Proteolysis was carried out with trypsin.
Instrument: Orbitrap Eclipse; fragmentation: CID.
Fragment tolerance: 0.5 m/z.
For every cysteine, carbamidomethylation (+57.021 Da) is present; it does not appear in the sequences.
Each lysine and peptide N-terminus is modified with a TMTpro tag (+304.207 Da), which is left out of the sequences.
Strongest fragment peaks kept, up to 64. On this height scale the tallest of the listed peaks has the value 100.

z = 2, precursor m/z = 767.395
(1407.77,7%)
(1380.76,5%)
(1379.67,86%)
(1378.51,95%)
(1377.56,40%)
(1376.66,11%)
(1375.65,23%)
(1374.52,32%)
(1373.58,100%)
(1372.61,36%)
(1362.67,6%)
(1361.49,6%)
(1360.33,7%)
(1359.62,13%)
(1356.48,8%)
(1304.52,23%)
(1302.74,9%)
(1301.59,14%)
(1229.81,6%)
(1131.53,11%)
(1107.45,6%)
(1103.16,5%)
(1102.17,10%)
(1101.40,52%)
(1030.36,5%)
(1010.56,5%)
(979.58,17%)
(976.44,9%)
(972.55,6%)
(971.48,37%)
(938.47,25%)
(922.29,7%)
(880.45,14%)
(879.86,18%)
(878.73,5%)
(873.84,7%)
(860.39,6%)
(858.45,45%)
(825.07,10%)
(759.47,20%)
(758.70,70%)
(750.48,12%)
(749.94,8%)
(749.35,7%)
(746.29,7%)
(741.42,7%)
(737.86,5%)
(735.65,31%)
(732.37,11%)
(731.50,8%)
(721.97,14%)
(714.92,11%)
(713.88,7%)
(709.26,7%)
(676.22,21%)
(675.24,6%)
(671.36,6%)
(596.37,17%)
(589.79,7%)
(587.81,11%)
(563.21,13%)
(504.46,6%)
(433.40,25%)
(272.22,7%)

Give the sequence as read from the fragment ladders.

The precursor has m/z 767.395 and charge 2+, which gives a neutral mass of 1532.775 Da.

The y ladder begins at 19.018 (water plus a proton) and is read from the C-terminus:
y? 563.21: +544.19 = an unread stretch
y? 676.22: +113.01 = L/I
y? 938.47: +262.25 = a gap (could be D + F, or D + M(+15.99), or M + M, or V + Y, in either order)
y? 1101.40: +162.93 = Y
Final y -> MH+: 432.38 = Q with the terminal +304.21

Stepping through the b ions from the N-terminus, beginning from a proton (1.007):
b1 433.40: +432.39 = Q with the terminal +304.21
b2 596.37: +162.97 = Y
b4 858.45: +262.08 = a gap (could be D + F, or D + M(+15.99), or M + M, or V + Y, in either order)
b5 971.48: +113.03 = L/I
b6 1131.53: +160.05 = C(+57.02)
b8 1359.62: +228.09 = a gap (could be D + L/I, or E + V, or M + P, or N + N, in either order)
Whole peptide (MH+, less water) minus the last b ion: 156.15 = R

Together the steps give QY(262.08 Da)LC(228.09 Da)R, with each open stretch written as its mass. L = Leu or Ile.

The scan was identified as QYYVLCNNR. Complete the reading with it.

YV weighs 262.132, for the gap of 262.08.
NN weighs 228.086, for the gap of 228.09.
Whole peptide: calculated 1532.773 Da, measured 1532.775.

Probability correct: 99%
Peak annotations:
| m/z | ion |
|---|---|
| 272.22 | y2-NH3 |
| 433.40 | b1 |
| 563.21 | y4 |
| 596.37 | b2 |
| 676.22 | y5 |
| 731.50 | a3 |
| 741.42 | b3-H2O |
| 758.70 | precursor-H2O(2+) |
| 858.45 | b4 |
| 938.47 | y7 |
| 971.48 | b5 |
| 972.55 | b5 13C |
| 1101.40 | y8 |
| 1131.53 | b6 |
| 1359.62 | b8 |